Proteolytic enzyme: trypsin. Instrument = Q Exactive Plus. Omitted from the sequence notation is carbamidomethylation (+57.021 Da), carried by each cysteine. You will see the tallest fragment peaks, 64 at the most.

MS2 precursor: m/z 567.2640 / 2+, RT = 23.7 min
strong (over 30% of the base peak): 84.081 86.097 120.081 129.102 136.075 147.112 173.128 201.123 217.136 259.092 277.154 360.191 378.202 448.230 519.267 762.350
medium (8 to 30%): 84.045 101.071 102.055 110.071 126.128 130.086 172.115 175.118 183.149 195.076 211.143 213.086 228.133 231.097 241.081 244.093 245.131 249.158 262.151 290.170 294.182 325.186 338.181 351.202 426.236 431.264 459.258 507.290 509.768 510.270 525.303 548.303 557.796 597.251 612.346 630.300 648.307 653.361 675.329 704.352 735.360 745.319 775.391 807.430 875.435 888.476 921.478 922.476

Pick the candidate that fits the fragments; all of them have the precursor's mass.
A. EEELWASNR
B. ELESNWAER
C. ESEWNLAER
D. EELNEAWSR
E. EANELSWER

D, that is, EELNEAWSR.

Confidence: almost certain, 99%
Fragment assignments:
84.045	immonium E-H2O
86.097	immonium L/I
102.055	a1
175.118	y1
231.097	a2
241.081	b2-H2O
259.092	b2
262.151	y2
448.230	y3
519.267	y4
597.251	b5-H2O
630.300	y5-H2O
648.307	y5
745.319	y6-NH3
762.350	y6
875.435	y7